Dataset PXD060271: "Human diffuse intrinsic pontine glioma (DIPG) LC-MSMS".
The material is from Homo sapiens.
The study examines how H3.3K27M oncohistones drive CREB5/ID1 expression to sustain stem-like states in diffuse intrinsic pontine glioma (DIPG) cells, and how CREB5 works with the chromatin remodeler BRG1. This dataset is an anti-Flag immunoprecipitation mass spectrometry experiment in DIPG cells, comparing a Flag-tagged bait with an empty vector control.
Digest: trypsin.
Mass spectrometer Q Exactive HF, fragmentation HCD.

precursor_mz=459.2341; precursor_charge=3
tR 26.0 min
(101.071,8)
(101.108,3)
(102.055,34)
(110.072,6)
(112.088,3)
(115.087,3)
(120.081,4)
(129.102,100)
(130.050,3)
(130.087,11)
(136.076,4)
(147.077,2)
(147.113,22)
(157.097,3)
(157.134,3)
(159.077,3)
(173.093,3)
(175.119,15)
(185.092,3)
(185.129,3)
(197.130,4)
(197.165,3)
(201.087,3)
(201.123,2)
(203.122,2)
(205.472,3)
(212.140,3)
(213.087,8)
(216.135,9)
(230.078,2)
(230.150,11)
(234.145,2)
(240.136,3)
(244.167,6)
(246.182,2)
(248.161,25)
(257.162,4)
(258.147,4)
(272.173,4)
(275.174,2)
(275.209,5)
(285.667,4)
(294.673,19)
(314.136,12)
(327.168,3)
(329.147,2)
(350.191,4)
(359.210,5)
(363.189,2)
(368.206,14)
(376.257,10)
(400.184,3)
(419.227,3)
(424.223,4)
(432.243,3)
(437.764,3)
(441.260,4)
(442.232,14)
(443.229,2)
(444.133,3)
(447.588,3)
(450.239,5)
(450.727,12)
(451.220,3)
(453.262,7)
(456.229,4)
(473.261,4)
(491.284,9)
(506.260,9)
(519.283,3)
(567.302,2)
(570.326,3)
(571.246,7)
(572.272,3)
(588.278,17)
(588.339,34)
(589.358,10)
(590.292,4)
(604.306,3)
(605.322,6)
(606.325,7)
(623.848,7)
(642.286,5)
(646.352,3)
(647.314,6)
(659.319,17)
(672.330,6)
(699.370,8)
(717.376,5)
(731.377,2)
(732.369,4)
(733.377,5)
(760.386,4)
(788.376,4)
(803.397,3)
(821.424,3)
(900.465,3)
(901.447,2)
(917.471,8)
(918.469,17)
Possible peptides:
1. KMVNDAEPDTKK - 99%
Precursor error: -0.6 ppm; Bonds covered: 9 of 11; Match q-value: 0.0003; Source protein: ATP-dependent RNA helicase DDX18 (DDX18, Q9NVP1); Order taken from the database: K1-V3
Marked peaks:
129.10: y1-H2O
588.34: y5
102.06: immonium E
147.11: y1
294.67: y5++
588.28: b5
659.32: b6
442.23: internal PDTK
314.14: internal PDT
130.09: y1-NH3
376.26: y3
491.28: y4
699.37: y6-H2O
571.25: b5-NH3
717.38: y6
642.29: b6-NH3
275.21: y2
359.21: b3
285.67: y5-H2O++
788.38: b7
350.19: y6-H2O++
473.26: b4
456.23: b4-NH3
570.33: y5-H2O
101.11: a1
400.18: internal VNDA
329.15: internal VND